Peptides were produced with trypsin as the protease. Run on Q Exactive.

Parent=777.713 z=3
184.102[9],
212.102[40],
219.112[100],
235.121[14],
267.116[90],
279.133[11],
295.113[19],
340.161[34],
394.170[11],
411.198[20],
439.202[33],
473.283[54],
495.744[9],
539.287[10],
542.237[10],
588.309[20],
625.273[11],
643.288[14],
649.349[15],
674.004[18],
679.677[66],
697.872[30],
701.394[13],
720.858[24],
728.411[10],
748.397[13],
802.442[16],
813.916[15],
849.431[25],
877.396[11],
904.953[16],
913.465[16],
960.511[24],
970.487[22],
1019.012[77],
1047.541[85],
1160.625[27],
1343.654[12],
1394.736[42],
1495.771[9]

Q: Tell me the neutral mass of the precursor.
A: 2330.117 Da, which is the difference m/z − 1.00728 multiplied by 3.

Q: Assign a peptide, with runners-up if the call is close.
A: YMPNQAMTPHISGTTIDGQLR [0.99]

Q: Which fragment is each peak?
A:
y4: 473.283
y5: 588.309
y6: 701.394
y7: 802.442
y9: 960.511
y10: 1047.541
y11: 1160.625
y12++: 649.349
y13: 1394.736
y13++: 697.872
y14++: 748.397
y15++: 813.916
y16++: 849.431
y17++: 913.465
y18++: 970.487
y19++: 1019.012
y19+++: 679.677
b2: 295.113
y17-NH3++: 904.953
a2: 267.116
int(PN): 212.102
int(PH): 235.121
int(PNQ): 340.161
int(PNQA): 411.198
int(PNQAM): 542.237
int(PNQAMT): 643.288